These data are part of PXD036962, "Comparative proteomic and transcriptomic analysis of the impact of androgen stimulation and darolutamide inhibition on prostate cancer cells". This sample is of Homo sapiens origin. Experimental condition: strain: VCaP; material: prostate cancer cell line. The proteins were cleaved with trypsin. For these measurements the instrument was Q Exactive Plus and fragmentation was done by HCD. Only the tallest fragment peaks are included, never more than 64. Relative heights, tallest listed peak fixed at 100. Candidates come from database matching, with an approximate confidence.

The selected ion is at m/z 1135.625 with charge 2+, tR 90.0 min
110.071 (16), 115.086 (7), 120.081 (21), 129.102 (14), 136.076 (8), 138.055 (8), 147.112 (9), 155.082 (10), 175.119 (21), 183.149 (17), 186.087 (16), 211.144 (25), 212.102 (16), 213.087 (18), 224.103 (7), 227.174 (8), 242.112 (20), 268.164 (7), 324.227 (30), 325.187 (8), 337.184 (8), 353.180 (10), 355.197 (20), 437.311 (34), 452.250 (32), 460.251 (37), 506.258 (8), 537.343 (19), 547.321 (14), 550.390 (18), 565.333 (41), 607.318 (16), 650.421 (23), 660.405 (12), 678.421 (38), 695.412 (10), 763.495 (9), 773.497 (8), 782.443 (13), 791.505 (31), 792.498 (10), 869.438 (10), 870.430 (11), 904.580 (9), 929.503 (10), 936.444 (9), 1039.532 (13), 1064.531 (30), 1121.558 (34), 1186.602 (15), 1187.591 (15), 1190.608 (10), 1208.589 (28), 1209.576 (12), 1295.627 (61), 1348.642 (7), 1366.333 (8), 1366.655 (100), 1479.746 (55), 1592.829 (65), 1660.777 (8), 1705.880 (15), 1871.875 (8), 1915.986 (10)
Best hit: LPGSPLILIASSGPSSSVFPTSR
Conf.: very strong
Explained intensity: 72%
Bonds covered: 15 of 22
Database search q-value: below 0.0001
Taxon: Homo sapiens
Order taken from the database: L1-P2, P14-V18, P20-S22
Fragment annotation:
y14: 1366.66
y16: 1592.83
y13: 1295.63
y15: 1479.75
b6: 565.33
b7: 678.42
y4: 460.25
y11: 1121.56
int. PLIL: 437.31
b5: 452.25
b8: 791.51
y10: 1064.53
int. PLI: 324.23
y12: 1208.59
b2: 211.14
a7: 650.42
y1: 175.12
F immonium: 120.08
b4: 355.20
int. PGS: 242.11
a6: 537.34
a2: 183.15
y5: 607.32
b6-H2O: 547.32
b7-H2O: 660.41
int. PG: 155.08
b9: 904.58
b8-H2O: 773.50
int. LI: 227.17
b4-H2O: 337.18
int. PGS-H2O: 224.10
y14-H2O: 1348.64
b3: 268.16